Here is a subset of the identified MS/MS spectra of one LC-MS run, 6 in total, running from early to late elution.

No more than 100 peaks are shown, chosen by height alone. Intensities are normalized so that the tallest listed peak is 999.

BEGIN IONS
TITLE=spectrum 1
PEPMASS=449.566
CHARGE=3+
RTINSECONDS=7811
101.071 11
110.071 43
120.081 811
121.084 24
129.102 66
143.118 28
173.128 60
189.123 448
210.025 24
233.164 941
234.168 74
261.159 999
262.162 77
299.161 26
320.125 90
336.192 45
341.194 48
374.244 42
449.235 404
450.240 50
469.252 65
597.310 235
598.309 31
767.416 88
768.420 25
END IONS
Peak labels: 341.19: y3 +HGK | 469.25: y5 +GA | 597.31: y7 +GA | 299.16: y7 2+ | 767.42: y9 +GI | 320.13: b3 +FGD | 129.10: y1-H2O | 110.07: imm. H | 120.08: imm. F | 121.08: imm. F isotope | 598.31: y7 isotope | 768.42: y9 isotope
Assignment: FGDFIGIGAGAHGK, probability 0.90
Chemical formula: C62H91N17O17; Monoisotopic mass: 1345.6779 Da; Share of listed intensity explained: 33%; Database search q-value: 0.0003; Measured neutral mass: 1345.676 Da

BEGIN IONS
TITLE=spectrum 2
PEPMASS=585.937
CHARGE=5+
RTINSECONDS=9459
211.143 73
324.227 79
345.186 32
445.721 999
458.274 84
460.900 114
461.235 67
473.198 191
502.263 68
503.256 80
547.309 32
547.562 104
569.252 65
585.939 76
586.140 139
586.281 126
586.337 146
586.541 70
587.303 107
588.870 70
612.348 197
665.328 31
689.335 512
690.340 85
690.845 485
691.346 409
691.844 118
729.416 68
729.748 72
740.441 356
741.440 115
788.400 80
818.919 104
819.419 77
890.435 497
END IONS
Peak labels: 503.26: y4 | 689.34: y5 +W | 788.40: y6 +V | 690.85: y11 2+ | 460.90: y11 3+ | 818.92: y14 2+ +AGK | 729.42: y19 3+ | 345.19: b3 +STR | 458.27: b4 +L | 612.35: b6 +PG | 740.44: b7 +K | 588.87: b11 2+ | 585.94: precursor 5+ | 211.14: internal-LP | 324.23: internal-PLL | 461.24: y11 3+ isotope | 586.14: precursor 5+ isotope | 586.34: precursor 5+ 2nd isotope | 586.54: precursor 5+ 3rd isotope | 690.34: y5 isotope | 691.35: y11 2+ isotope | 691.84: y11 2+ 2nd isotope | 729.75: y19 3+ isotope | 741.44: b7 isotope | 819.42: y14 2+ isotope
Assignment: STRLPGKPLLLIAGKPMVQHVWEQAR, probability 0.90
Chemical formula: C133H221N39O33S; Monoisotopic mass: 2924.6535 Da; Share of listed intensity explained: 63%; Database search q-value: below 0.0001; Measured neutral mass: 2924.649 Da

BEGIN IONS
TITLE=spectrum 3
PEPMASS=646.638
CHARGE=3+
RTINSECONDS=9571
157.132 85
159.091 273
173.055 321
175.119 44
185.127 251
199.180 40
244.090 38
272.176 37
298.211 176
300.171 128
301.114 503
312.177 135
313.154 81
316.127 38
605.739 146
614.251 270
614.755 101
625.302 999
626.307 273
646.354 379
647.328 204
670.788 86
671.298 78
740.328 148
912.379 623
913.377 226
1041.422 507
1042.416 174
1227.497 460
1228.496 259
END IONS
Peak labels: 175.12: y1 +R | 312.18: y2 +H | 625.30: y5 +PSE | 313.15: y5 2+ | 740.33: y6 +D | 912.38: y8 +GD | 1041.42: y9 +E | 1227.50: y10 +W | 614.25: y10 2+ | 670.79: y11 2+ +I | 173.06: b2 +GD | 301.11: b3 +Q | 605.74: y10-NH3 2+ | 157.13: internal-LA-CO | 185.13: internal-LA | 244.09: internal-DQ | 272.18: internal-IW-CO | 298.21: internal-LAI | 300.17: internal-IW | 316.13: internal-WE | 159.09: imm. W | 614.76: y10 2+ isotope | 626.31: y5 isotope | 913.38: y8 isotope | 1042.42: y9 isotope | 1228.50: y10 isotope
Assignment: GDQLAIIWEGDDPSEHR, probability 0.99
Chemical formula: C83H124N24O30; Monoisotopic mass: 1936.8915 Da; Share of listed intensity explained: 90%; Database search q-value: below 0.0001; Measured neutral mass: 1936.892 Da

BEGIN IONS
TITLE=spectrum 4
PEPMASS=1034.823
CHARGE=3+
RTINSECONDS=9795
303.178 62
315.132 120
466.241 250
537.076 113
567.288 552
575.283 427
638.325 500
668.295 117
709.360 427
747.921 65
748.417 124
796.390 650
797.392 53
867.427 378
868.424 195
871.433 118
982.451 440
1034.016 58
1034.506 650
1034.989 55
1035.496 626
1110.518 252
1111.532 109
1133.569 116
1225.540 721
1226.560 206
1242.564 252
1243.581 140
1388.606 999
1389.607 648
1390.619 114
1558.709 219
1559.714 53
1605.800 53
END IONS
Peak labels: 303.18: y2 +QR | 466.24: y3 +Y | 567.29: y4 +T | 638.33: y5 +A | 709.36: y6 +A | 796.39: y7 +S | 867.43: y8 +A | 982.45: y9 +D | 1110.52: y10 +Q | 1225.54: y11 +D | 1388.61: y12 +Y | 1558.71: y14 +GI | 575.28: b5 | 871.43: b8 +PQA | 1242.56: b12 | 315.13: internal-GEQ | 797.39: y7 isotope | 868.42: y8 isotope | 1389.61: y12 isotope | 1390.62: y12 2nd isotope | 1559.71: y14 isotope
Assignment: LFGEQPQADAGQLSTGIYDQDASAATYQR at M+1, probability 0.90
Chemical formula: C133H201N37O49; Monoisotopic mass: 3100.4374 Da; Share of listed intensity explained: 75%; Measured neutral mass: 3101.447 Da (M+1 peak)

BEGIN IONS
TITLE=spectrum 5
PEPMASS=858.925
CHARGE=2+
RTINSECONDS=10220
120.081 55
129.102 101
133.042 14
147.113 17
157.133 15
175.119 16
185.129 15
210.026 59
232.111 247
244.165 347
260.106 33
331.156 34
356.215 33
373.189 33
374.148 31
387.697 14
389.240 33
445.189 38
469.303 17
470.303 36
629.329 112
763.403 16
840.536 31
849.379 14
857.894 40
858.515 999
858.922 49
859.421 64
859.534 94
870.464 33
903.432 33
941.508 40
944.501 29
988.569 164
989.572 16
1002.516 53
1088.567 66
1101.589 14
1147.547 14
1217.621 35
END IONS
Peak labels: 175.12: y1 +R | 629.33: y5 | 870.46: y7 +QL | 941.51: y8 +A | 1088.57: y9 +F | 1217.62: y10 +E | 185.13: b2 +AL | 157.13: a2 | 858.92: precursor 2+ | 120.08: imm. F | 859.42: precursor 2+ isotope
Assignment: ALDEAEFAQLPEEVR, probability 0.99
Chemical formula: C75H117N19O27; Monoisotopic mass: 1715.8366 Da; Share of listed intensity explained: 16%; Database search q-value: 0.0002; Measured neutral mass: 1715.835 Da

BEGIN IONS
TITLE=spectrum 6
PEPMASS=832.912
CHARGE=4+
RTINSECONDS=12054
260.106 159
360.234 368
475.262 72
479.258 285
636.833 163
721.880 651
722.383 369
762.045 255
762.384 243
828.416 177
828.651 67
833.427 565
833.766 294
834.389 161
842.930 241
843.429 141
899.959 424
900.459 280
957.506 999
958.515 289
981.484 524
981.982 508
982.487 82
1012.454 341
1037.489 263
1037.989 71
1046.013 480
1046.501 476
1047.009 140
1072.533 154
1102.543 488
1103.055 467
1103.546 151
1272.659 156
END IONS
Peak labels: 360.23: y3 +GKR | 475.26: y4 +D | 957.51: y9 | 479.26: y9 2+ | 1072.53: y10 +D | 1272.66: y12 +TV | 636.83: y12 2+ | 721.88: y14 2+ +GI | 842.93: y16 2+ +NQ | 899.96: y17 2+ +N | 981.48: y18 2+ +Y | 1046.01: y19 2+ +E | 1102.54: y20 2+ +L | 1012.45: b9 | 1037.49: y19-NH3 2+ | 828.42: precursor-H2O 4+ | 828.65: precursor-NH3 4+ | 260.11: internal-MQ | 722.38: y14 2+ isotope | 843.43: y16 2+ isotope | 900.46: y17 2+ isotope | 958.52: y9 isotope | 981.98: y18 2+ isotope | 982.49: y18 2+ 2nd isotope | 1037.99: y19-NH3 2+ isotope
Assignment: SLMQFYGNALLEYNNQGITVDPAKADDGKR, probability 0.90
Chemical formula: C145H226N40O48S; Monoisotopic mass: 3327.6194 Da; Share of listed intensity explained: 74%; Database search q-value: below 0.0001; Measured neutral mass: 3327.619 Da

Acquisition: The analysed material came from Pseudomonas putida KT2440. Enzymatic digestion was performed using trypsin. MS used: LTQ Orbitrap XL.